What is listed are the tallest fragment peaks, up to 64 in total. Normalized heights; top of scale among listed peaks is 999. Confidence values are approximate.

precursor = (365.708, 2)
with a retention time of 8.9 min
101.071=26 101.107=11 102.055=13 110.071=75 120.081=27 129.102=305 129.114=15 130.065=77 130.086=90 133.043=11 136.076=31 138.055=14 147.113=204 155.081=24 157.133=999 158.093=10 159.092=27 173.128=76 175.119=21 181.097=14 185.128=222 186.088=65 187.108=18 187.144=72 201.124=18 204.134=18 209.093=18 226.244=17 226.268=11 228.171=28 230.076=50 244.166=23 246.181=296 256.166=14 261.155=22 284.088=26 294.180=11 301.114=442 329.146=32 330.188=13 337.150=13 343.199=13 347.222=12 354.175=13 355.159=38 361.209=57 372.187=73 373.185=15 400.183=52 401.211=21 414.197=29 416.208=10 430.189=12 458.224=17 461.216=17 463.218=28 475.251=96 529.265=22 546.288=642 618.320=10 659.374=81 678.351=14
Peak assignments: y1+ = 147.11, y2+ = 246.18, y3+ = 361.21, y4+ = 475.25, y5+ = 546.29, y6+ = 659.37, y6++ = 330.19, b2+ = 185.13, b3+ = 256.17, y1-H2O+ = 129.10, y1-NH3+ = 130.09, y3-H2O+ = 343.20, y4-NH3+ = 458.22, y5-NH3+ = 529.27, a2+ = 157.13, a3+ = 228.17, AN-CO internal = 158.09, AN internal = 186.09, ND internal = 230.08, AND internal = 301.11, NDV internal = 329.15, ANDV internal = 400.18, LAND internal = 414.20, K immonium = 101.11
Rank 1: ALANDVK - 0.99
Monoisotopic mass: 729.4021 Da | Bond coverage: 6 of 6 | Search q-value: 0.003 | Measured neutral mass: 729.401 Da | Residues the ladder does not order: none

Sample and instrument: Cleavage enzyme: trypsin. Measurements were performed with Orbitrap Exploris 480 as the instrument.